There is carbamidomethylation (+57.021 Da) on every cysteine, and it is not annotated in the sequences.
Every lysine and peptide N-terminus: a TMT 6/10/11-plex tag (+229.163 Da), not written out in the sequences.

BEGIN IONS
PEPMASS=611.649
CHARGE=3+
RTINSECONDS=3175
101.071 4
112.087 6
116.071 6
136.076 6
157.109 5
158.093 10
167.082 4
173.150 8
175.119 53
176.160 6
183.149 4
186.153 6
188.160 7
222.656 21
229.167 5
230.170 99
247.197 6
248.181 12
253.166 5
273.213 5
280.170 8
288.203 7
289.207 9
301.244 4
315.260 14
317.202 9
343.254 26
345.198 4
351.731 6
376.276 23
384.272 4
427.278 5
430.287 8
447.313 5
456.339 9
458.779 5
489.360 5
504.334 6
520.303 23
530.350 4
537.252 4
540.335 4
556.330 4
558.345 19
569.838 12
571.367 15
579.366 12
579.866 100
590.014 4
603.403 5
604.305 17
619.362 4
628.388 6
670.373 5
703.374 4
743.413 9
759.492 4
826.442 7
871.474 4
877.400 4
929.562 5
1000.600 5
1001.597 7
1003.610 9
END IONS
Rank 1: IIDGDQSNSDDLRR, probability 99%
Formula: C71[13C]4H126N23[15N]O29 | Share of listed intensity explained: 41% | Protein: Methyltransferase domain-containing protein (EMIHUDRAFT_79493, R1DFV7) | Protein's organism: Emiliania huxleyi | Measured neutral mass: 1831.925 Da | Residues whose order the peaks leave open: S7-D10, L12-R13
Labelled peaks:
101.07 → immonium Q
112.09 → immonium R-NH3
157.11 → y1-H2O
158.09 → y1-NH3
175.12 → y1
222.66 → y3 2+
230.17 → whole tag
280.17 → y4 2+
315.26 → a1
343.25 → b1
427.28 → y3-NH3
456.34 → b2
537.25 → y9-NH3 2+
571.37 → b3
628.39 → b4
743.41 → b5
871.47 → b6

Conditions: Source organism: Emiliania huxleyi. Enzyme used for proteolysis: trypsin. The spectra come from Q Exactive HF, and fragmentation was by HCD.